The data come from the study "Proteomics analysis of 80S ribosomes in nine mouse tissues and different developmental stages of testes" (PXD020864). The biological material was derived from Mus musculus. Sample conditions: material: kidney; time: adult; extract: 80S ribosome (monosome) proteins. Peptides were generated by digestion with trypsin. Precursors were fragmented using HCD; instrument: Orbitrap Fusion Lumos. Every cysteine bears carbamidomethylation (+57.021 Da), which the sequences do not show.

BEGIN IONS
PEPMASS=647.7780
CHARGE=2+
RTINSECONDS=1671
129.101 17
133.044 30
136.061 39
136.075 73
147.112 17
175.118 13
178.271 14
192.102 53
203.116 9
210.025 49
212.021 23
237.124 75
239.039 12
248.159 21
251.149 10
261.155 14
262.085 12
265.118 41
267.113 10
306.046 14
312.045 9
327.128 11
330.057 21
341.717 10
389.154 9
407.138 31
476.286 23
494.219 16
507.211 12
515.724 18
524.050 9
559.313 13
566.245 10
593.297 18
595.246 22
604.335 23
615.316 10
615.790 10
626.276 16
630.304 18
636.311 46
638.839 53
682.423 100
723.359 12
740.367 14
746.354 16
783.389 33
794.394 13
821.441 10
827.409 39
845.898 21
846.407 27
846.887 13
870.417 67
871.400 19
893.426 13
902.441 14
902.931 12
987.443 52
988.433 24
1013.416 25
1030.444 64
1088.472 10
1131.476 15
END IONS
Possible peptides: {"YTCSFCGK(+43.01)TK": 0.85}
Formula: C54H83N15O18S2
Theoretical neutral mass: 1293.5482 Da
Bonds covered: 8 of 9
Protein: Large ribosomal subunit protein eL43 (Rpl37a, P61514)
Fragment matches: 129.10 y1-H2O, 133.04 immonium C(cam), 136.08 immonium Y, 147.11 y1, 237.12 a2, 248.16 y2, 265.12 b2, 407.14 b3-H2O, 476.29 y4, 507.21 y8-NH3^2, 515.72 y8^2, 566.25 y9^2, 636.31 y5, 783.39 y6, 870.42 y7, 1013.42 y8-NH3, 1030.44 y8, 1131.48 y9